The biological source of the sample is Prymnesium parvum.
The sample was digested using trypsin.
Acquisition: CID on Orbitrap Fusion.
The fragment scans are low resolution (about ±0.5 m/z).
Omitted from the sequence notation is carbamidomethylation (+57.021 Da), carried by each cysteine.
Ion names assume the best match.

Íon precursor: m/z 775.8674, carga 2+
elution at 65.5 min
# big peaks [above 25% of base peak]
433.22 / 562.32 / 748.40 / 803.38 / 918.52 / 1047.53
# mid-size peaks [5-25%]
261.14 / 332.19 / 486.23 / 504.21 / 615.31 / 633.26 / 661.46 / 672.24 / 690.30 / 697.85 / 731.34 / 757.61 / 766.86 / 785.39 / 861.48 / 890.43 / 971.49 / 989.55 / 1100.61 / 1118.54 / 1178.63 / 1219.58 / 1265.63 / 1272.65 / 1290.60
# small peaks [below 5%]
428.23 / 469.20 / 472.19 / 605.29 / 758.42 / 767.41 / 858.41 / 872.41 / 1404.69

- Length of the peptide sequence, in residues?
  15 amino acid residues.

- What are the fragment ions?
  y7 = 748.40, y9 = 918.52, y10 = 1047.53, b8 = 803.38, y5 = 562.32, y4 = 433.22, y6 = 661.46, p-18^2+ = 766.86, b8-18 = 785.39, b6 = 633.26, y8 = 861.48, b11 = 1118.54, b10-18 = 971.49, y12 = 1265.63, b9 = 890.43, b6-18 = 615.31, b5-18 = 486.23, b7 = 690.30, y13^2+ = 697.85, b13 = 1290.60, b5 = 504.21, y11 = 1178.63, b10 = 989.55, y7-17 = 731.34, y3 = 332.19, b11-18 = 1100.61, b12 = 1219.58, y2 = 261.14, b13-18 = 1272.65, b7-18 = 672.24, b9-18 = 872.41, b14 = 1404.69, a6 = 605.29

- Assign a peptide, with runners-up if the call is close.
  GVESMEGISVETANK
Confidence: 0.99